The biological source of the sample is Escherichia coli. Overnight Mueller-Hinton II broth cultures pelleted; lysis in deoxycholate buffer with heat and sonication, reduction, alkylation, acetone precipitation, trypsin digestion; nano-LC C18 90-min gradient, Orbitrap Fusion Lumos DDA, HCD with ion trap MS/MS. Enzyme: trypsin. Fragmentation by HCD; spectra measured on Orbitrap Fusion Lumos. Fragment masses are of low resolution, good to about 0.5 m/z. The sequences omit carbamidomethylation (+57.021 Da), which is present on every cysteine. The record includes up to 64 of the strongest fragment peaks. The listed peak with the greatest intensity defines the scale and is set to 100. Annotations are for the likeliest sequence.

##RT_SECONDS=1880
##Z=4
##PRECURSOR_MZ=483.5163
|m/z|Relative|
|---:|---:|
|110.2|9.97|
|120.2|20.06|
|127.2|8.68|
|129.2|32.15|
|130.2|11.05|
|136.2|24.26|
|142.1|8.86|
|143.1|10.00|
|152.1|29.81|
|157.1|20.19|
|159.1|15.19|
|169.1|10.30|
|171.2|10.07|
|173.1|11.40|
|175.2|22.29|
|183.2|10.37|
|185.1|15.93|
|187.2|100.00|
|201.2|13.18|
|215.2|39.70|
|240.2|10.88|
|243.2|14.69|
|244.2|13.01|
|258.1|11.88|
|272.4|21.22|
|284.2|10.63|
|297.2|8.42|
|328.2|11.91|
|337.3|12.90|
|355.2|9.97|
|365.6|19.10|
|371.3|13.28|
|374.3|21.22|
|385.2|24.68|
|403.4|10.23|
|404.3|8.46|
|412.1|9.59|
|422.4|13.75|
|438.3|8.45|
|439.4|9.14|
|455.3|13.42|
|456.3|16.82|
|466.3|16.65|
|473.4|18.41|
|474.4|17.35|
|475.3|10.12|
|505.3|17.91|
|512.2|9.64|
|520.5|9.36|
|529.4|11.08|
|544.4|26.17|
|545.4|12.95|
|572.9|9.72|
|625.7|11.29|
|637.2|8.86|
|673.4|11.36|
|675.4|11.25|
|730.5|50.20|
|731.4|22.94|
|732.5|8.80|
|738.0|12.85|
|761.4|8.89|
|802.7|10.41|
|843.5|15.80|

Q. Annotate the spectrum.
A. a2 187.2, y7 730.5, b2 215.2, y5 544.4, y7 M+1 731.4, y1 175.2, y3 374.3, y1-H2O 157.1, y4 473.4, y8 843.5, y4-H2O 455.3, y14(2+) 738.0, b3 328.2, y6 673.4, y10(2+) 529.4, y15(2+) 802.7, y11(2+) 572.9, y12(2+) 637.2

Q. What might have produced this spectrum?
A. DVIESDKSTLLGEAVAKR [almost certain]

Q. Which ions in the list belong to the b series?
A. b2 and b3.